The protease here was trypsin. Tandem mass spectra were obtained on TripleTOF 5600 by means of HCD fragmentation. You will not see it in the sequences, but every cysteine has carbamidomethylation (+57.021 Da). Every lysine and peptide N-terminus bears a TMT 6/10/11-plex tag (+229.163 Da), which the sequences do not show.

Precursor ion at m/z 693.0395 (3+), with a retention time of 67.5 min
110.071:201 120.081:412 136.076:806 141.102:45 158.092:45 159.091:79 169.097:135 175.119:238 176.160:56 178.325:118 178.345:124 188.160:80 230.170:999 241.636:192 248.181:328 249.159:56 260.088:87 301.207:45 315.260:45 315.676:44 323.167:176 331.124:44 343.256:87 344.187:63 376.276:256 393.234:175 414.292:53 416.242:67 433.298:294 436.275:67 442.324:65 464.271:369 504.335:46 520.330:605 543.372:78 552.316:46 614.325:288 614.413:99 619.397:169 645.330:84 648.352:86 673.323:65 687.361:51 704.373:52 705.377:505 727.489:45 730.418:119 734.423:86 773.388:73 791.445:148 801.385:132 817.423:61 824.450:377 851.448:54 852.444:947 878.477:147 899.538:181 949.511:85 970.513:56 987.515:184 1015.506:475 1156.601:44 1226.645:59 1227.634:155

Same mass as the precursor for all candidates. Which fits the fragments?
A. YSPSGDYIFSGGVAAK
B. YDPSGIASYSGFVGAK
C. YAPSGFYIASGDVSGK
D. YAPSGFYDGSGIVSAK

Which one? C, YAPSGFYIASGDVSGK. b and y ions matched to peaks: 2 for A, 3 for B, 14 for C and 7 for D.

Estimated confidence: 0.99
Fragment annotation: tag ion (230.170), b(6) (852.444), immonium Y (136.076), y(3) (520.330), b(5) (705.377), b(7) (1015.506), immonium F (120.081), a(6) (824.450), b(2) (464.271), y(2) (433.298), y(1) (376.276), a(7) (987.515), b(1) (393.234), y(4) (619.397), y(6) (791.445), y(7) (878.477), internal-AP (169.097), internal-SGD (260.088), b(4) (648.352), y(5) (734.423), y(8) (949.511), a(2) (436.275), prec-NH3^3 (687.361), internal-AP-CO (141.102), internal-ASGD (331.124)
Another precursor seems to contribute: LVTAIGDVVNHDPAVGDR, charge 3, m/z 693.05; its peaks: y(1) (175.119), b(2) (442.324), b(3) (543.372), y(6) (614.325), b(5) (727.489), b(7) (899.538)